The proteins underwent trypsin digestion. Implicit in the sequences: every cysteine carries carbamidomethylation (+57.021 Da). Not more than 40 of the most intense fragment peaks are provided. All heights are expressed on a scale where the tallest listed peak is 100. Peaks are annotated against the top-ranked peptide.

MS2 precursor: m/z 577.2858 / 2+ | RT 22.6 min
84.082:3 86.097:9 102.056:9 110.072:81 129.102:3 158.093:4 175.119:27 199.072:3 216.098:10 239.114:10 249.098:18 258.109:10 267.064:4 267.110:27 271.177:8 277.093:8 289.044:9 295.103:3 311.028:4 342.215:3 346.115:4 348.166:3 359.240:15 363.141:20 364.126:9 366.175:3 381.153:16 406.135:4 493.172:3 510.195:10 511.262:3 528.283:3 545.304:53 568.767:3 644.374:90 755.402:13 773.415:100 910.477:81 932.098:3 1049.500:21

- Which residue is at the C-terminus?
  Arginine (R).

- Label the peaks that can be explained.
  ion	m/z
immonium L/I	86.097
immonium E	102.056
immonium H	110.072
y_1-NH3	158.093
y_1	175.119
a_2	216.098
int EH-CO	239.114
int EH-H2O	249.098
int GEA	258.109
int EH	267.110
y_2-NH3	271.177
y_3-NH3	342.215
int HEV-H2O	348.166
y_3	359.240
b_3-H2O	363.141
b_3-NH3	364.126
int HEV	366.175
b_3	381.153
b_4-NH3	493.172
b_4	510.195
y_9-H2O^2	511.262
y_5-NH3	528.283
y_5	545.304
prec-NH3^2	568.767
y_6	644.374
y_7-H2O	755.402
y_7	773.415
y_8	910.477

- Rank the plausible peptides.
  - NEHEVGEAIR: 99%

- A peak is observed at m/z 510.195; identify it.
  Ion: b_4. m/z: 510.195. Corresponds to the first 4 residues (NEHE), charge 1+.

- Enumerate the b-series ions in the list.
  b3 and b4.

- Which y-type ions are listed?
  y1, y3, y5, y6, y7 and y8.